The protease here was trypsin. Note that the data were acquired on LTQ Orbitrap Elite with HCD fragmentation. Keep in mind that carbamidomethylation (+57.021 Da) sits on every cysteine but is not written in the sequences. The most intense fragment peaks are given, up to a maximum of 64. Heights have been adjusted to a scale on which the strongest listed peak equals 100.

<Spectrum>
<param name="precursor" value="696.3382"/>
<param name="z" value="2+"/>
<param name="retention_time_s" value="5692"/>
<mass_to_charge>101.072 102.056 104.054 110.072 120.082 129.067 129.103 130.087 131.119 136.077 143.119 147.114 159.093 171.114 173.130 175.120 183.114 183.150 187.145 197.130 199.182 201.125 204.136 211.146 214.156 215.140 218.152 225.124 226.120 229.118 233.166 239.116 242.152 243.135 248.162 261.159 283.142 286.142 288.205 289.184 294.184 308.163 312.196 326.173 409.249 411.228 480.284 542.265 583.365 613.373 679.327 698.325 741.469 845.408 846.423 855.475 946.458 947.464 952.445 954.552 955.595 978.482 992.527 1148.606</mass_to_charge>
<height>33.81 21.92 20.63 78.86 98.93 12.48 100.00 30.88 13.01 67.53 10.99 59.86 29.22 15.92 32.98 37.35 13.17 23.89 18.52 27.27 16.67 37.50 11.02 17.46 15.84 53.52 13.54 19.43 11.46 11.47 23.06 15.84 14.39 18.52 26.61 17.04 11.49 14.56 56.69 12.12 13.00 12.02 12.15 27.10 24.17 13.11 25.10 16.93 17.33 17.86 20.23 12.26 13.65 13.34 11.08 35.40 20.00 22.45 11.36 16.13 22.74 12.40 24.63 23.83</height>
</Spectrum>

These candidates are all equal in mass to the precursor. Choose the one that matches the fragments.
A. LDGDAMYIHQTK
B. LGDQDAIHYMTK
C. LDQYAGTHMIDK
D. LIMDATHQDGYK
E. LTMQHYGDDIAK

Answer: B
The b and y ions that match come to 4 for A, 7 for B, 2 for C, 1 for D and 3 for E.

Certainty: almost certain
Identified fragments:
imm(Q)	101.07
imm(M)	104.05
imm(H)	110.07
y1-H2O	129.10
y1-NH3	130.09
imm(Y)	136.08
a2	143.12
y1	147.11
b2	171.11
y2	248.16
b3	286.14
y4	542.27
y5	679.33
y7-NH3	846.42
y8	978.48